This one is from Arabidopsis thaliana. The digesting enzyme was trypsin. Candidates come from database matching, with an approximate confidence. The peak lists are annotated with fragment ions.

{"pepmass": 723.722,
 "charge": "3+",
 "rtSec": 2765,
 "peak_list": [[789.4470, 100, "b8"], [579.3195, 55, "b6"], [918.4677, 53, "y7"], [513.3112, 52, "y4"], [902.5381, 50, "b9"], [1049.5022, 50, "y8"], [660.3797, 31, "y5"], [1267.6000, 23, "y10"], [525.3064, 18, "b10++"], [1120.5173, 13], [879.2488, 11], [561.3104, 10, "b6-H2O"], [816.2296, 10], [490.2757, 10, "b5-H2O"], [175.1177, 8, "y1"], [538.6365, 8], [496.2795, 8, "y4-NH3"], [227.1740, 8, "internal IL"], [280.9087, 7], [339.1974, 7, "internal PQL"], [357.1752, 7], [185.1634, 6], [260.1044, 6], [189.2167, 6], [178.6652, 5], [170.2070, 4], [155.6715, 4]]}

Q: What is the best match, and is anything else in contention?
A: {"HGVITAPILFAMEEFPQLR": 0.99}

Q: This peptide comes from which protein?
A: Solanesyl diphosphate synthase 3, chloroplastic/mitochondrial (SPS3, Q5HZ00), residues 330 to 348.

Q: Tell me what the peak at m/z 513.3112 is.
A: At m/z 513.3112 the ion is y4, which denotes the last 4 residues (PQLR), charge 1+.

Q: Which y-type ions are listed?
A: y1, y4, y5, y7, y8 and y10.

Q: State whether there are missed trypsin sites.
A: Missed sites: 0.